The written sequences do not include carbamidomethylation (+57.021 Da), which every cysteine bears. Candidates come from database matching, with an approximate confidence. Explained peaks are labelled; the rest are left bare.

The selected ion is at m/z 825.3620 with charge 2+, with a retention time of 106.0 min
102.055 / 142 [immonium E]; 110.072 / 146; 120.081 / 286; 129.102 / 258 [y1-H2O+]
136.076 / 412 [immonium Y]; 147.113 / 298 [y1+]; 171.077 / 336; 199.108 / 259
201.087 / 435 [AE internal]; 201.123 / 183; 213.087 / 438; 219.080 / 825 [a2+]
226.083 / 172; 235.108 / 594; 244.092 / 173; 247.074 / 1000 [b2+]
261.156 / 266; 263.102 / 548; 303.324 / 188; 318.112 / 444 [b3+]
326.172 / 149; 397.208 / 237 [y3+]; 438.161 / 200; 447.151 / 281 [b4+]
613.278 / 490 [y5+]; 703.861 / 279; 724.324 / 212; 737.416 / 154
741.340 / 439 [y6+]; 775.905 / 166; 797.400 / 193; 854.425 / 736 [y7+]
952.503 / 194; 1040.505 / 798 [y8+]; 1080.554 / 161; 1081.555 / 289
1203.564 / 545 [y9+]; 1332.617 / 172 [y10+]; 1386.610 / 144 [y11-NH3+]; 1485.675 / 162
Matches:
  DMAEYWLQSESYK 99%
Modified residues: none
Formula: C74H104N16O25S
Error: +0.9 ppm
Bonds covered: 9 of 12
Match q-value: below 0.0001

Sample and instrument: Peptides were generated by digestion with trypsin. Note that fragmentation was by HCD.